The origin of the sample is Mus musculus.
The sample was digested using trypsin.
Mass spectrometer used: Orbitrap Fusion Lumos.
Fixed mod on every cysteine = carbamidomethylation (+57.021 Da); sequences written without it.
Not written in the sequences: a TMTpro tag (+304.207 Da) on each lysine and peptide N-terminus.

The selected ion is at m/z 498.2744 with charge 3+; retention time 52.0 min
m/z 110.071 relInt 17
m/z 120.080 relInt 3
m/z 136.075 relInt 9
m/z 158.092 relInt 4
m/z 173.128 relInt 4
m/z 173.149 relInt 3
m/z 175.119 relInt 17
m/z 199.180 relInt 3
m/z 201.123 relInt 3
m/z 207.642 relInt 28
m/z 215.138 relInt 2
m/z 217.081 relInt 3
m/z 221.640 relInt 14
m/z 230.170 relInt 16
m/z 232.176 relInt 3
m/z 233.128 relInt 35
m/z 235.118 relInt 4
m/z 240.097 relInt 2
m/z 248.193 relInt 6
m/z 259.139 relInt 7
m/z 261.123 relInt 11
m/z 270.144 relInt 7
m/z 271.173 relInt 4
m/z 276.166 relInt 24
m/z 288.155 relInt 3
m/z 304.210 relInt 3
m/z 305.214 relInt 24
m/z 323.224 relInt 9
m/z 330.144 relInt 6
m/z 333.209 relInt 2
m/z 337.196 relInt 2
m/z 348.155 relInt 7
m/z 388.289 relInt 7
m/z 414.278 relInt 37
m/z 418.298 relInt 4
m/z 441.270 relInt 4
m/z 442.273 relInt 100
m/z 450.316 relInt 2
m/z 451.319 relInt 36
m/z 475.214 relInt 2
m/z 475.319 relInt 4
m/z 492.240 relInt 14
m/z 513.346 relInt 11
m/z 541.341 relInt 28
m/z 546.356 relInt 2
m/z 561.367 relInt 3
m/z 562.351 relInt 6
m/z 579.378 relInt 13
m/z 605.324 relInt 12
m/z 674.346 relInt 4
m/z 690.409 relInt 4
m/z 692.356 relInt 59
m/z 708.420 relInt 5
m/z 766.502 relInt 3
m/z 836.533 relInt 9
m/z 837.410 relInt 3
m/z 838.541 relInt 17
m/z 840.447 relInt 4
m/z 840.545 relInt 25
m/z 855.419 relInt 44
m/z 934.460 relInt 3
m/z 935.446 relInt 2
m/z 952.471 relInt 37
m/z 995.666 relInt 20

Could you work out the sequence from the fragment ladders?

The neutral mass calculated from the precursor m/z 498.2744 and charge 3+ is 1491.801 Da.

We read the y series from the C-terminus, starting from water plus a proton (19.018):
y1 175.119: +156.101 = R
y2 276.166: +101.047 = T
y4 492.240: +216.074 = possibly D + T, or E + S (order not shown)
y5 605.324: +113.084 = L/I
y6 692.356: +87.032 = S
y7 855.419: +163.063 = Y
y8 952.471: +97.052 = P
Spacing between the final y ion and MH+: 540.34 = possibly H + V, after taking off the terminal +304.21 (order not shown)

For the b series, read from the N-terminus and start from a proton (1.007):
b1 442.273: +441.266 = H with the terminal +304.21
b2 541.341: +99.068 = V

Reading, N- to C-terminus: HVPYSL<gap 216.074>TR (unresolved stretches are given as masses). Each L may be isoleucine.

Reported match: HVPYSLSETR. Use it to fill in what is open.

Gap 216.074 -> SE (216.075)
The peptide's calculated mass is 1491.801 Da.

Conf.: near certain
Peak labels:
- 110.071: imm(H)
- 136.075: imm(Y)
- 158.092: y1-NH3
- 173.128: int(SL-CO)
- 175.119: y1
- 201.123: int(SL)
- 217.081: int(SE)
- 221.640: b1(2+)
- 233.128: int(PY-CO)
- 259.139: y2-NH3
- 261.123: int(PY)
- 270.144: int(SLS-H2O)
- 271.173: b2(2+)
- 276.166: y2
- 288.155: int(SLS)
- 305.214: cleaved tag
- 330.144: int(PYS-H2O)
- 348.155: int(PYS)
- 414.278: a1
- 442.273: b1
- 475.214: y4-NH3
- 492.240: y4
- 513.346: a2
- 541.341: b2
- 605.324: y5
- 674.346: y6-H2O
- 692.356: y6
- 837.410: y7-H2O
- 855.419: y7
- 934.460: y8-H2O
- 935.446: y8-NH3
- 952.471: y8